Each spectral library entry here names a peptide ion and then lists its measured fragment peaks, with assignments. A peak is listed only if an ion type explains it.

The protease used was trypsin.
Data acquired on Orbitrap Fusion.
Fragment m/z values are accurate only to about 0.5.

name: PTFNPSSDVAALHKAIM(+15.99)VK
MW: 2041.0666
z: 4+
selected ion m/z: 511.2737
|Ion m/z|height|Ion|
|---:|---:|---:|
|171.1|382|a2|
|199.1|498|b2|
|246.2|538|y2|
|346.1|540|b3|
|393.2|365|y3|
|513.7|778|y9(2+)|
|549.3|758|y10(2+)|
|577.4|880|y5|
|598.8|999|y11(2+)|
|649.2|342|y18(3+)|
|828.4|370|b8-H2O|
Chance of being right: 0.98